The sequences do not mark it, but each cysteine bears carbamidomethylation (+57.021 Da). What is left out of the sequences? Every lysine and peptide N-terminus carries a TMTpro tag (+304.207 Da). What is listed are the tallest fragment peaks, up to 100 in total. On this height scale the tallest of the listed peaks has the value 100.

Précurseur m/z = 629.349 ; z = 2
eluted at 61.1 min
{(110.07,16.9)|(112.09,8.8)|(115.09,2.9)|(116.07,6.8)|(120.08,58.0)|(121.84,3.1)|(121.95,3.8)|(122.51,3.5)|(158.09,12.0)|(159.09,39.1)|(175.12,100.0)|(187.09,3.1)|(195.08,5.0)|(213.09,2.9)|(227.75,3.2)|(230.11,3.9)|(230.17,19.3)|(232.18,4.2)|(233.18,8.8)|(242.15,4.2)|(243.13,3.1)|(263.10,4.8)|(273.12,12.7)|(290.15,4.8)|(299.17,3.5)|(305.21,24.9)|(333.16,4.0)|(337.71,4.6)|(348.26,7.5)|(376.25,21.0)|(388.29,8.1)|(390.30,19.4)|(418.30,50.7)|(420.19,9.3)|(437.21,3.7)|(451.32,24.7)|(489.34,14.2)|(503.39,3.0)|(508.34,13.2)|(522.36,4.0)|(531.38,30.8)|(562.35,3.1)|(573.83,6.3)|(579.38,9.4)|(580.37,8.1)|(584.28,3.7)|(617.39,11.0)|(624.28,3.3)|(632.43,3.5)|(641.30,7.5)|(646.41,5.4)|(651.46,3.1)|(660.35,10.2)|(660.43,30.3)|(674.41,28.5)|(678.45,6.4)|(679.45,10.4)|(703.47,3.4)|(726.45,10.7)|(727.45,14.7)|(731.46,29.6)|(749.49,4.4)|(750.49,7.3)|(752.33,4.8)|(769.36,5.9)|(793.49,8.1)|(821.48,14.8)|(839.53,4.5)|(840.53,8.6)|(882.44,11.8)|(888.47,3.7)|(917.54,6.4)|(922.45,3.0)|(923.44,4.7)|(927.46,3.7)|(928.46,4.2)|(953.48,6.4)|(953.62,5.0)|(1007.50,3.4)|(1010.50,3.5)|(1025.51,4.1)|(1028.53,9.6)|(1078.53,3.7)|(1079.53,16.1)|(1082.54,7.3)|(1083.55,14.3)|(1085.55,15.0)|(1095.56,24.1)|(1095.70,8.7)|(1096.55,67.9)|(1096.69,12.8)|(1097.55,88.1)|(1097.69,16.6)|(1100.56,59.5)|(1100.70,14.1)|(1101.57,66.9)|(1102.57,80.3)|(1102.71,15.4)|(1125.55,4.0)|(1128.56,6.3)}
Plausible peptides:
1) ALQGFFDR: 99%
Formula: C52[13C]7H89N13[15N]2O15; Theoretical neutral mass: 1256.6838 Da; Matched intensity: 27%; Backbone bonds with an ion: 7 of 7; Organism: Homo sapiens; Measured neutral mass: 1256.683 Da; Order taken from the database: none
Assigned peaks: 112.09 = imm. R-NH3, 120.08 = imm. F, 158.09 = y1-NH3, 175.12 = y1, 273.12 = y2-NH3, 290.15 = y2, 299.17 = internal LQG, 305.21 = intact tag, 333.16 = internal QGF, 348.26 = a1, 376.25 = b1, 420.19 = y3-NH3, 437.21 = y3, 489.34 = b2, 584.28 = y4, 617.39 = b3, 624.28 = y5-NH3, 641.30 = y5, 674.41 = b4, 752.33 = y6-NH3, 769.36 = y6, 793.49 = a5, 821.48 = b5, 882.44 = y7

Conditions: The specimen is from Homo sapiens. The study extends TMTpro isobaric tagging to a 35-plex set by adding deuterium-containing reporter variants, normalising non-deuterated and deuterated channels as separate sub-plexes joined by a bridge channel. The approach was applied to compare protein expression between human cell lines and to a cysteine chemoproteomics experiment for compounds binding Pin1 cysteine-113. Peptides were produced with trypsin as the protease. Fragmentation used: HCD.